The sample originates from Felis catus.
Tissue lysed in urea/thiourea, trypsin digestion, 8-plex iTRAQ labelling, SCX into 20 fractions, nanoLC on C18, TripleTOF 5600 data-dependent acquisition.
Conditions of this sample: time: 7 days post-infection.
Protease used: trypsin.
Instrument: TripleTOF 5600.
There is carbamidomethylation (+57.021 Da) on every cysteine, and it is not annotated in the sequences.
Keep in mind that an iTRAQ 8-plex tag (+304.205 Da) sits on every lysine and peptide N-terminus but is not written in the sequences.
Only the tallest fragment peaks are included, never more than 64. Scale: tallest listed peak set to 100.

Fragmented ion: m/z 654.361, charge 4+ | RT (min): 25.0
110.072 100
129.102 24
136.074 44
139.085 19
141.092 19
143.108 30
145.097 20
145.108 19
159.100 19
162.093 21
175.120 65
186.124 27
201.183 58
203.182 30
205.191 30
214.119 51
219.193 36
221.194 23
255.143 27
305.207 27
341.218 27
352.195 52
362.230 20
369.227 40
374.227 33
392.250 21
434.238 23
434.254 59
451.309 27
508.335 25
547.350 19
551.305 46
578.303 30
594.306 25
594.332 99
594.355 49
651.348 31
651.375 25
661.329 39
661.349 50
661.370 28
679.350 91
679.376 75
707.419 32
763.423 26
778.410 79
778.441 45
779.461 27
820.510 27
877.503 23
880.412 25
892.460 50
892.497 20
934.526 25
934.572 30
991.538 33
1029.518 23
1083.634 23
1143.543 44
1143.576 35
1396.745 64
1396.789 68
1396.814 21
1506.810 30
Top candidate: SEGTVVNVQPTDKEFTVR - 99%
Modifications: only the fixed ones | Theoretical neutral mass: 2613.4224 Da | Explained intensity: 23% | Backbone bonds with an ion: 10 of 17 | Source protein: Ig-like domain-containing protein (IGSF3, A0ABI8A3X1) | Protein positions: 267-284 | Protein's organism: Felis catus | Order not shown by the fragments: E2-G3, V8-Q9, P10-D12, E14-V17
Assignments: y1 at 175.12, b1 at 392.25, b3 at 578.30, y5 at 651.35, b4-H2O at 661.35, b4 at 679.35, b5 at 778.41, b6 at 877.50, b7 at 991.54, y6 at 1083.63, y9 at 1396.79, y10-H2O at 1506.81